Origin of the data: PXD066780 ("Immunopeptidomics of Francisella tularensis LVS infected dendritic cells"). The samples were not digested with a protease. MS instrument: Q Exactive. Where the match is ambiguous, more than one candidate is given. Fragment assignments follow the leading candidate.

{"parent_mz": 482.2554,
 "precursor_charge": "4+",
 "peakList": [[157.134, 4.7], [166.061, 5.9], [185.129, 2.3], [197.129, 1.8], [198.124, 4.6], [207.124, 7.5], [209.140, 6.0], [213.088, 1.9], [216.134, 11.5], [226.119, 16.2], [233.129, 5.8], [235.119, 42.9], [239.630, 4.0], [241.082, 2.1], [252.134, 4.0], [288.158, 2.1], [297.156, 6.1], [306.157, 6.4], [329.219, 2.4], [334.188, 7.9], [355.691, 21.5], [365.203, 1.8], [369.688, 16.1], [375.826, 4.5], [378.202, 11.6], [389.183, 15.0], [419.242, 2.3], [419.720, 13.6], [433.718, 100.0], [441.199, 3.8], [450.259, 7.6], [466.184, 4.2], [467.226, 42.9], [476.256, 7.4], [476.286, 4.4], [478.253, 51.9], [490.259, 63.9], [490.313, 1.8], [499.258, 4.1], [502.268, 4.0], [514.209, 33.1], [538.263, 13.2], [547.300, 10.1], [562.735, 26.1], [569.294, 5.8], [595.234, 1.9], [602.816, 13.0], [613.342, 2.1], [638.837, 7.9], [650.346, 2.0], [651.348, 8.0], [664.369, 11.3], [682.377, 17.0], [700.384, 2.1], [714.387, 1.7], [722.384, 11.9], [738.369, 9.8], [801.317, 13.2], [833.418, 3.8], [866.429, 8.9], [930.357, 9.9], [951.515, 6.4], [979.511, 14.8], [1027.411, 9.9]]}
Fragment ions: AL-CO internal (157.134), AL internal (185.129), PQ-CO internal (198.124), PH-CO internal (207.124), PQ internal (226.119), PH internal (235.119), b4²⁺ (239.630), b5²⁺ (288.158), PQA internal (297.156), APH internal (306.157), PHV internal (334.188), b6²⁺ (369.688), PYQ internal (389.183), LAPH internal (419.242), b7²⁺ (433.718), a4 (450.259), y4 (467.226), b4 (478.253), b8²⁺ (490.259), PYQL internal (502.268), y5 (538.263), b10²⁺ (602.816), y6 (651.348), y7 (722.384), b6 (738.369), y8-NH3 (833.418), b7 (866.429), a8 (951.515), b8 (979.511)
Possible peptides: {"RSPHPYQLPQALAPHVD": 0.99}
Monoisotopic mass: 1924.9908 Da; Precursor mass error: +0.9 ppm; Bonds covered: 9 of 16; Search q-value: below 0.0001; Source protein: Tripeptidyl-peptidase 1 (Tpp1, O89023); Position in protein: 152-168; Organism: Mus musculus; Order not shown by the fragments: R1-H4, P9-Q10, P14-D17